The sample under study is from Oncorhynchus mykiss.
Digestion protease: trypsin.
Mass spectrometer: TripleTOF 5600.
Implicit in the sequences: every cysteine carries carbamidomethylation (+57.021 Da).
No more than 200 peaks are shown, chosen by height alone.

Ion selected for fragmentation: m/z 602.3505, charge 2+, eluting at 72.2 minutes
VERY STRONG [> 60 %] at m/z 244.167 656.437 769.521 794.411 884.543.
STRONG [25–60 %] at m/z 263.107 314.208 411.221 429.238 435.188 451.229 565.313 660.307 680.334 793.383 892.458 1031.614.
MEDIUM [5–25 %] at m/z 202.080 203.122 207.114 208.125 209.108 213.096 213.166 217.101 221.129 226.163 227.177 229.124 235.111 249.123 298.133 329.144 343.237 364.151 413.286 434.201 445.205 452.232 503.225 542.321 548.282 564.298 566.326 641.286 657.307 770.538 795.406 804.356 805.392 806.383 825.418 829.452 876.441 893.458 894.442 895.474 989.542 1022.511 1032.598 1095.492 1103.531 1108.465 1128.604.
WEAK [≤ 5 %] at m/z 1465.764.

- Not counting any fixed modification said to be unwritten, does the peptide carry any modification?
  Nope.

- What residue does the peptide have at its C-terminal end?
  That is lysine (K).

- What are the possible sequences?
  ATFDISLIVPK - confident, 99%

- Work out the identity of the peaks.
  244.17 (y2) | 343.24 (y3) | 656.44 (y6) | 769.52 (y7) | 884.54 (y8) | 1031.61 (y9) | 435.19 (b4) | 548.28 (b5) | 314.21 (int(ISL)) | 364.15 (int(TFD)) | 429.24 (int(DISL))

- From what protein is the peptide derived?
  Aminopeptidase (A0A8C7U2M2), residues 225 to 235 (shared; other genes: 14).

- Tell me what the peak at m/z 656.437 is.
  The ion y6 gives the peak at m/z 656.437; it corresponds to the last 6 residues (SLIVPK), charge 1+.